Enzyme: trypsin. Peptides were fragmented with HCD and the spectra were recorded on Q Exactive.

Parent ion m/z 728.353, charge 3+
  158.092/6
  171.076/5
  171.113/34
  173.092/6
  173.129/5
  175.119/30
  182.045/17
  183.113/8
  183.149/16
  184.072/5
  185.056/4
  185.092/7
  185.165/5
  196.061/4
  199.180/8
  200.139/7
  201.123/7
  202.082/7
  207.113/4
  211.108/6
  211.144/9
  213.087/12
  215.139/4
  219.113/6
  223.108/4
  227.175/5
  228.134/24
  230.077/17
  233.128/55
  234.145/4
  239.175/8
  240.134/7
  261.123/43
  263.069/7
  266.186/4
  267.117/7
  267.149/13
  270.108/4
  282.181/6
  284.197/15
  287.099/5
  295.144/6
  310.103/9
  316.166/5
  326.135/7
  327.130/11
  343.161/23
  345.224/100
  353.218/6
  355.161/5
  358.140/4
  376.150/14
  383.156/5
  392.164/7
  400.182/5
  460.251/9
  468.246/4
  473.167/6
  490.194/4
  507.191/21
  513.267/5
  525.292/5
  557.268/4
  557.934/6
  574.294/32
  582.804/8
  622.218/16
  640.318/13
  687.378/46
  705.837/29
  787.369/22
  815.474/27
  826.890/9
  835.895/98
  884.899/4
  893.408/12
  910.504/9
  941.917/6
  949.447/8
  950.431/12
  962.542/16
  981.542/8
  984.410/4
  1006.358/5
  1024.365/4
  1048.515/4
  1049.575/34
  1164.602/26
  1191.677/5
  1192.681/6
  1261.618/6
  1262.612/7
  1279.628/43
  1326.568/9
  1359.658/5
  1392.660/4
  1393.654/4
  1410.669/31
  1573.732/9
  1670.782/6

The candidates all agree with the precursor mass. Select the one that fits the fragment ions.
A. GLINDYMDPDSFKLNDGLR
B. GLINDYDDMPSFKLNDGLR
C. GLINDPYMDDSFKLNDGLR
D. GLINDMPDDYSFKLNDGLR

Candidate C: GLINDPYMDDSFKLNDGLR. Counting the matched b and y ions gives 18 for A, 16 for B, 24 for C and 16 for D.

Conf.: high
Marked peaks:
* 175.12 = y1
* 345.22 = y3
* 460.25 = y4
* 574.29 = y5
* 687.38 = y6
* 815.47 = y7
* 962.54 = y8
* 1049.58 = y9
* 525.29 = y9^2+
* 1164.60 = y10
* 582.80 = y10^2+
* 1279.63 = y11
* 640.32 = y11^2+
* 1410.67 = y12
* 705.84 = y12^2+
* 1573.73 = y13
* 787.37 = y13^2+
* 1670.78 = y14
* 835.90 = y14^2+
* 893.41 = y15^2+
* 950.43 = y16^2+
* 171.11 = b2
* 284.20 = b3
* 513.27 = b5
* 158.09 = y1-NH3
* 557.27 = y5-NH3
* 1261.62 = y11-H2O
* 1262.61 = y11-NH3
* 1392.66 = y12-H2O
* 1393.65 = y12-NH3
* 826.89 = y14-H2O^2+
* 884.90 = y15-NH3^2+
* 941.92 = y16-NH3^2+
* 266.19 = b3-H2O
* 185.09 = DP-CO internal
* 199.18 = LI-CO internal
* 200.14 = IN-CO internal
* 202.08 = ND-CO internal
* 213.09 = DP internal
* 227.18 = LI internal
* 228.13 = IN internal
* 230.08 = ND internal
* 233.13 = PY-CO internal
* 261.12 = PY internal
* 287.10 = NDG internal
* 327.13 = NDP internal
* 343.16 = IND internal
* 376.15 = DPY internal
* 392.16 = PYM internal
* 400.18 = LNDG internal
* 490.19 = NDPY internal
* 507.19 = DPYM internal
* 622.22 = PYMDD internal